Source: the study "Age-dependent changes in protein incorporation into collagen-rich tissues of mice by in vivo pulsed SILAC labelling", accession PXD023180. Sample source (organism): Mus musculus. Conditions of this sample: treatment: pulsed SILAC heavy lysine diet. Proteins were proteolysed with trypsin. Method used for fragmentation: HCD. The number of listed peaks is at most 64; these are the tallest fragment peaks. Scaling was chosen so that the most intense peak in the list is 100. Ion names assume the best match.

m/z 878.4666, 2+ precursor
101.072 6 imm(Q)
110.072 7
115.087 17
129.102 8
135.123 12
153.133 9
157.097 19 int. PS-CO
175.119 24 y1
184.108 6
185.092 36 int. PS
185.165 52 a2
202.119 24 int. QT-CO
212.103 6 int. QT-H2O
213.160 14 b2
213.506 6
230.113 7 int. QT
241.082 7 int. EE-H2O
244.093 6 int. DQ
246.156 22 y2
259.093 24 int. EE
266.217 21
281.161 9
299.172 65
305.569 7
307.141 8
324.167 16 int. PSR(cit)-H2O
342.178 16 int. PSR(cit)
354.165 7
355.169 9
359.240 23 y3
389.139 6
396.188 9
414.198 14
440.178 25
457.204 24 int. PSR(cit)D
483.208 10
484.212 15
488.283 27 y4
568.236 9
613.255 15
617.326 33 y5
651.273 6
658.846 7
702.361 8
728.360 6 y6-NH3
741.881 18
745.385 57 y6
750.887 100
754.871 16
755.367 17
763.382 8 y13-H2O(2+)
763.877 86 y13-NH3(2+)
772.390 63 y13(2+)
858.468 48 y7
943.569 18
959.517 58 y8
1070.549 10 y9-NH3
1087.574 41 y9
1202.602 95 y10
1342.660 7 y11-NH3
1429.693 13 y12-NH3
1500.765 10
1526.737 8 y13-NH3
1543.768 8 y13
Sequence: LVPSR(cit)DQTLQEELAR - 90%
Mods: citrullination on R5
Elemental formula: C74H126N22O27
Calculated monoisotopic mass: 1754.9163 Da
Precursor mass error: +1.3 ppm
Cleavages seen: 11 of 14
Protein match: Alpha-actinin-3 (Actn3, O88990)
Protein's organism: Mus musculus
Precursor neutral mass: 1754.919 Da